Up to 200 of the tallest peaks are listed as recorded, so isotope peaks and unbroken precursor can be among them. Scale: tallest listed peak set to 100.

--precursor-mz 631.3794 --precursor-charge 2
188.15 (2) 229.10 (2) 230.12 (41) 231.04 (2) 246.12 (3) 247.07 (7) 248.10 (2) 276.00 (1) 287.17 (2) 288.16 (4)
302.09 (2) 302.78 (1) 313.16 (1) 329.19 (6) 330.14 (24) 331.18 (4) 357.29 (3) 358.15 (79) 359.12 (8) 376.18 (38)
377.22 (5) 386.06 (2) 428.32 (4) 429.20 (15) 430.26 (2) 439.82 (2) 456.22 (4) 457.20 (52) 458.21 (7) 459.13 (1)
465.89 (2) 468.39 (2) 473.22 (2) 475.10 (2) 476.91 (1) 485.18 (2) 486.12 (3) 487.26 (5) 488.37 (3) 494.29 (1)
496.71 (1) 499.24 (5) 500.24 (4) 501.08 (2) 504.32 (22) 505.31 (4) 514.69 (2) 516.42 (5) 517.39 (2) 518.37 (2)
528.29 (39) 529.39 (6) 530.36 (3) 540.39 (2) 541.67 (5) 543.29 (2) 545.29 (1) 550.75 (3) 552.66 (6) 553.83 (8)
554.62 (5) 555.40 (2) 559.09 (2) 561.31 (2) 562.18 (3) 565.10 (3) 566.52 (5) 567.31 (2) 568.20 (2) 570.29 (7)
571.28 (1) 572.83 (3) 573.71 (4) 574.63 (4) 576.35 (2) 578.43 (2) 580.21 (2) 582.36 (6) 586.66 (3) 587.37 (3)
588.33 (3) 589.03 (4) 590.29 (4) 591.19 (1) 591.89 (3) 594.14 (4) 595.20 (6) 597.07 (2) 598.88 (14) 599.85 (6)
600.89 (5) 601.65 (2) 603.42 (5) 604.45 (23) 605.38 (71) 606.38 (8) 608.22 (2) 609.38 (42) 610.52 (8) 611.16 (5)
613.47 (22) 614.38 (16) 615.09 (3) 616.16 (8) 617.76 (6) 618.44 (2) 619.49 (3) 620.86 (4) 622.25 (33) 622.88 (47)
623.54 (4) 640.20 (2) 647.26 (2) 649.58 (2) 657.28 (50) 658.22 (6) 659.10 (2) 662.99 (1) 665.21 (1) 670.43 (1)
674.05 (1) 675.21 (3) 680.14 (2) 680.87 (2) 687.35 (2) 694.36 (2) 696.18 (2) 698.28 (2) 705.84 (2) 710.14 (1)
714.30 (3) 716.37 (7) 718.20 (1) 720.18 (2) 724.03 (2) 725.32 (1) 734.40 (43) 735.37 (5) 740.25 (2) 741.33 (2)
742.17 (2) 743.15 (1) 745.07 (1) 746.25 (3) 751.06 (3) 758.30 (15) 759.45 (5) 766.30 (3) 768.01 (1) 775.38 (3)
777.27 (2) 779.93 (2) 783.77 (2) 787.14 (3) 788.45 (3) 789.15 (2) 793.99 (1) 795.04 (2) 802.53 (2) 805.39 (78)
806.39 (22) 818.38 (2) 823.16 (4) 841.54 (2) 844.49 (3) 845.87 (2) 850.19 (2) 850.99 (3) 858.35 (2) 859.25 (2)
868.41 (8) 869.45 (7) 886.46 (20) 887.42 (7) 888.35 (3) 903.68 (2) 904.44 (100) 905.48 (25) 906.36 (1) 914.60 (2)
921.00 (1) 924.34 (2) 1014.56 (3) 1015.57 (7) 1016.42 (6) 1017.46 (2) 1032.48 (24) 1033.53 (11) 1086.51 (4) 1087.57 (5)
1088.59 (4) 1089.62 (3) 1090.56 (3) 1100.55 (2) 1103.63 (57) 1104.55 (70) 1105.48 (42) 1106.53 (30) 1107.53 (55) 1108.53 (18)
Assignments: 376.18 [y1 +K[+229.1629]], 504.32 [y2 +Q], 605.38 [y3 +T], 734.40 [y4 +E], 805.39 [y5 +A], 904.44 [y6 +V], 358.15 [b1 +[+229.1629]-Q], 457.20 [b2 +V], 528.29 [b3 +A], 657.28 [b4 +E], 758.30 [b5 +T], 886.46 [b6 +Q], 487.26 [y2-NH3], 716.37 [y4-H2O], 868.41 [b6-H2O], 330.14 [a1], 429.20 [a2], 622.25 [parent-H2O²⁺], 359.12 [b1+i], 377.22 [y1+i], 458.21 [b2+i], 505.31 [y2+i], 529.39 [b3+i], 606.38 [y3+i], 658.22 [b4+i], 735.37 [y4+i], 759.45 [b5+i], 806.39 [y5+i], 905.48 [y6+i]
Match: [+229.1629]-QVAETQK[+229.1629] (0.99)
Elemental formula: C49[13C]8H98N12[15N]2O17 | Mass error: -0.1 ppm | Intensity explained: 46% | Bond coverage: 6 of 6 | From protein: Myosin, heavy polypeptide 13, skeletal muscle (Myh13, B1AR69) | Location: 1639-1645 | Species: Mus musculus | Residues the ladder does not order: none

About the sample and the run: Source species: Mus musculus. Proteolysis was carried out with trypsin. The peptide ions were fragmented by CID; the mass spectrometer was Orbitrap Fusion Lumos. Low-resolution MS/MS; allow 0.5 m/z on fragment masses.